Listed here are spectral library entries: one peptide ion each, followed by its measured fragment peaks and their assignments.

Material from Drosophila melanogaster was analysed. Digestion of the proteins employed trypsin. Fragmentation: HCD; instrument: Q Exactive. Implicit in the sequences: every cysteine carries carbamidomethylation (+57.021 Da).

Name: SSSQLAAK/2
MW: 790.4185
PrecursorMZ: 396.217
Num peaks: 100
101.072 30 immonium Q
102.056 72
104.053 6
105.066 18
111.056 4
115.087 5
129.066 67
129.103 69 y1-H2O
130.050 3
130.087 43 y1-NH3
136.076 14
140.071 7
143.082 5
147.077 100 a2
147.113 69 y1
155.082 4
156.078 4
157.061 23 b2-H2O
157.097 3
157.134 5
158.100 6
159.076 7
168.066 4
175.072 39 b2
175.119 16
179.068 4
181.061 11
185.092 5
185.129 15
196.145 4
197.129 8
198.088 9
199.072 8
200.140 10 y2-H2O
201.123 7 y2-NH3
203.103 14
203.122 11
205.083 5
207.113 6
209.092 3
212.103 5
213.087 3
214.155 5
215.139 4
216.098 78
218.150 55 y2
224.139 3
226.082 7
226.119 6
227.267 3
231.061 6
231.098 5
234.146 8
240.099 6
242.150 7
244.094 4 b3-H2O
244.129 3
256.166 5 internal LAA
256.663 3
257.163 4
261.155 6
267.109 8
268.166 4
277.050 5
277.153 11
284.125 3
284.161 3
285.120 7 internal SSQ-H2O
289.188 52 y3
294.076 8
294.145 3
295.103 5
296.160 8
303.131 9 internal SSQ
305.181 7
311.172 6 internal SQL-H2O
312.156 4
313.190 6 internal QLA
329.182 35 internal SQL
340.162 3
345.224 7
365.182 4
380.193 5
382.209 3
383.194 4
398.204 3
400.219 11 internal SQLA
402.272 41 y4
416.211 4
416.263 9
449.237 7
471.257 3
512.318 6
513.305 20 y5-NH3
530.331 10 y5
545.309 7
561.273 12
617.364 26 y6
646.350 4
704.397 7 y7
Assignment confidence: 0.99

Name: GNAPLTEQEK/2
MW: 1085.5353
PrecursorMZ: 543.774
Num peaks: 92
101.071 9 immonium Q
101.108 3 immonium K
102.055 3 immonium E
110.071 3
114.055 5
115.050 5
115.087 3
116.070 2
120.081 13
124.597 2
127.050 26
129.102 43 y1-H2O
130.086 14 y1-NH3
133.043 4
136.075 34
138.019 3
141.065 3
141.102 4
144.077 6 a2
147.113 29 y1
147.125 4
155.045 32 b2-NH3
158.093 2
162.022 4
169.097 5
171.112 5
172.071 100 b2
174.092 3
175.120 5
179.048 47
180.076 3
183.149 33
185.091 3
187.108 4
198.086 15
198.126 2
199.108 4
211.144 11
216.133 13
217.119 3
219.113 29
226.082 8 b3-NH3
227.104 3
227.671 3
227.694 5
231.097 6
234.144 54
240.097 7
240.134 6
243.109 11 b3
250.085 30
258.111 12
258.145 10 y2-H2O
266.109 2
267.116 35
276.155 7 y2
277.130 2
283.143 38
294.181 6 internal PLT-H2O
295.108 12
295.140 8
303.759 5
311.138 13
312.192 8 internal PLT
323.137 5 b4-NH3
359.157 6 internal TEQ
363.205 4
369.176 4
373.208 6
381.214 16
386.204 13 y3-H2O
387.190 16 y3-NH3
388.188 3
398.167 4
404.213 11 y3
413.717 6 y7-H2O 2+
422.723 7 y7 2+
423.223 11
458.258 4
488.200 3 internal TEQE
515.243 10 y4-H2O
526.261 3
533.260 13 y4
534.257 5
569.297 5
634.304 38 y5
680.323 3
698.335 5 internal PLTEQE
747.386 27 y6
777.706 3
826.423 3 y7-H2O
844.445 22 y7
Assignment confidence: 0.99

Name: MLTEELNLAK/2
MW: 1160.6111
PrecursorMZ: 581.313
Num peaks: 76
102.055 2 immonium E
104.053 39 immonium M
104.061 2
124.112 3
125.108 2
129.102 11 y1-H2O
130.086 7 y1-NH3
136.075 2
140.070 2
143.118 3
147.113 11 y1
153.077 3
163.269 1
168.065 2
169.134 3
172.115 52
183.111 1
185.092 2
187.144 3 internal LT-CO
197.128 4 internal LT-H2O
200.140 7 y2-H2O
203.103 11 internal TE-CO
213.087 4 internal TE-H2O
215.139 5 internal LT
217.137 100 a2
218.148 13 y2
225.123 2
228.134 16 internal LN
231.097 16 internal TE
241.082 3 internal EE-H2O
245.132 11 b2
259.092 5 internal EE
299.170 4 internal NLA
303.772 5
315.168 1
323.206 1
326.171 2 internal LTE-H2O
331.235 8 y3
339.165 7 internal ELN-H2O
341.220 3 internal LNL
342.129 3 internal TEE-H2O
344.180 2 internal LTE
346.178 3 b3
354.163 3 internal EEL-H2O
357.177 9 internal ELN
360.140 16 internal TEE
370.127 2
372.175 4 internal EEL
412.129 1
418.687 1
423.187 2
428.255 2 y4-NH3
440.214 2
445.281 11 y4
452.249 1
455.214 3
468.209 3
470.263 2 internal ELNL
473.226 6 internal LTEE
486.219 3 internal EELN
525.220 1
558.362 8 y5
569.255 3
570.235 2
587.267 5
599.300 2
669.394 2 y6-H2O
682.346 3
683.330 2
687.407 8 y6
700.350 5
798.436 2 y7-H2O
816.449 5 y7
917.493 10 y8
927.466 2
1031.585 2
Assignment confidence: 0.99

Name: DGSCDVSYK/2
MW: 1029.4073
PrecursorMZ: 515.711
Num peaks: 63
102.056 6
105.066 23
110.072 8
117.066 8
124.129 5
127.051 31
127.060 6
129.103 63 y1-H2O
130.087 57 y1-NH3
131.119 8
133.043 40 immonium C(cam)
136.076 54 immonium Y
145.061 63 a2
147.113 100 y1
147.125 9
157.049 8
158.093 7
172.072 5
173.056 53 b2
175.119 47
185.056 9
187.109 15 internal VS
196.071 24
214.083 16
215.104 14 internal DV
215.140 7
223.108 29
224.067 9
230.059 7 internal SC-H2O
241.092 8
242.077 11 b3-H2O
242.124 5
242.151 20
248.071 15 internal SC
257.161 12
259.104 5
260.089 11 b3
272.087 10
274.188 12
276.064 35 internal CD
284.124 10 internal DVS-H2O
292.166 9 y2-H2O
302.134 14 internal DVS
303.757 15
310.175 57 y2
347.138 9
363.098 20 internal SCD
375.134 21 internal CDV
377.665 6
383.060 6
397.209 78 y3
401.217 10
441.781 6
444.154 12
496.276 33 y4
497.286 6
499.297 12
611.306 42 y5
692.306 11
754.015 5
754.313 7 y6-NH3
771.338 23 y6
925.371 7
Assignment confidence: 0.99